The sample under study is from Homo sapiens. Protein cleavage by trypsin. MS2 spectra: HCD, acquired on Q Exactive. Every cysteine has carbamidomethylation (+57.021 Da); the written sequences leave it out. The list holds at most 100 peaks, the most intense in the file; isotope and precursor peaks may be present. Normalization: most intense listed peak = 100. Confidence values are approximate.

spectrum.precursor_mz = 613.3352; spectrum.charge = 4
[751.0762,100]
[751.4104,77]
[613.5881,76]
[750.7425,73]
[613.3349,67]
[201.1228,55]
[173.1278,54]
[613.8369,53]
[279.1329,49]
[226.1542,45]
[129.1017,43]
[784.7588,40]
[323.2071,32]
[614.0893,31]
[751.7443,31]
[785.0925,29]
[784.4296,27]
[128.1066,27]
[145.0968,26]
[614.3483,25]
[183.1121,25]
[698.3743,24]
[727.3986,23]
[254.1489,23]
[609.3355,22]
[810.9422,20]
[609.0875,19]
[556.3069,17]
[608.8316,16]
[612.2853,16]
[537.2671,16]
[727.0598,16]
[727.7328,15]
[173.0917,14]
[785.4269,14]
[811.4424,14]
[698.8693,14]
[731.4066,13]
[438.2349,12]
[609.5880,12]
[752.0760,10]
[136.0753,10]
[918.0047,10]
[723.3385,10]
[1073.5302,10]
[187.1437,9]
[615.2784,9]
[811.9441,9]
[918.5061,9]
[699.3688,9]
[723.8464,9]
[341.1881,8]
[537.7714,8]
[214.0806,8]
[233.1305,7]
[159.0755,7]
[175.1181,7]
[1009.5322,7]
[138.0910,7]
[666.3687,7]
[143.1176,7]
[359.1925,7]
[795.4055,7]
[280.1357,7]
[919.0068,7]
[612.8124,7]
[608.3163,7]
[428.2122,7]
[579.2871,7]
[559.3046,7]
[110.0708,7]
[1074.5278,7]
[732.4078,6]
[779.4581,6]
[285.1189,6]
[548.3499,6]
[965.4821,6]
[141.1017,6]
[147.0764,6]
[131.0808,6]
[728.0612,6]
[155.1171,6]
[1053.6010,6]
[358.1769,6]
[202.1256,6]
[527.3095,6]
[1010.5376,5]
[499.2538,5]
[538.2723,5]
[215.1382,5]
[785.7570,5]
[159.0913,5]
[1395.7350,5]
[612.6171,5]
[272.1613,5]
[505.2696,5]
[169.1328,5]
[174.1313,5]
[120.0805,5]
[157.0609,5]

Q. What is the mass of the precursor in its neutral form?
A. Evaluating 4 × (m/z − 1.00728) gives 2449.312 Da.

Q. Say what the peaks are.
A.
mz,ion
279.13,y2
1073.53,y9
537.27,y9++
1395.74,y12
698.37,y12++
810.94,y14++
918.00,y16++
727.06,y20+++
750.74,y21+++
784.43,y22+++
201.12,b2
272.16,b3
359.19,b4
1009.53,y9-CH4SO
505.27,y9-CH4SO++
666.37,y12-CH4SO++
183.11,b2-H2O
254.15,b3-H2O
341.19,b4-H2O
428.21,b5-H2O
173.13,a2
608.83,prec-H2O++++
609.09,prec-NH3++++
613.33,prec++++
131.08,internal AS-CO
145.10,internal TA-CO
159.08,internal AS
173.09,internal TA
187.14,internal IT-CO
215.14,internal IT
226.15,internal PK
323.21,internal PKP
358.18,internal PLM(+15.99)
438.23,internal KPPD
548.35,internal PKPPK
136.08,imm. Y
174.13,a2 isotope
202.13,b2 isotope
280.14,y2 isotope
537.77,y9++ isotope
538.27,y9++ 2nd isotope
609.34,prec-NH3++++ isotope
609.59,prec-NH3++++ 2nd isotope
613.59,prec++++ isotope
613.84,prec++++ 2nd isotope
614.09,prec++++ 3rd isotope
727.40,y20+++ isotope
727.73,y20+++ 2nd isotope
728.06,y20+++ 3rd isotope
751.08,y21+++ isotope
751.41,y21+++ 2nd isotope
751.74,y21+++ 3rd isotope
784.76,y22+++ isotope
785.09,y22+++ 2nd isotope
785.43,y22+++ 3rd isotope
811.44,y14++ isotope
811.94,y14++ 2nd isotope
918.51,y16++ isotope
919.01,y16++ 2nd isotope
1010.54,y9-CH4SO isotope
1074.53,y9 isotope

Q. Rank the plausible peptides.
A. VTASSGITIPKPPKPPDKPLM(+15.99)PY
Certainty: very strong
Next best: nothing close

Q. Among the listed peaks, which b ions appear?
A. b2, b3 and b4.

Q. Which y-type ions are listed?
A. y2, y9, y12, y14, y16, y20, y21 and y22.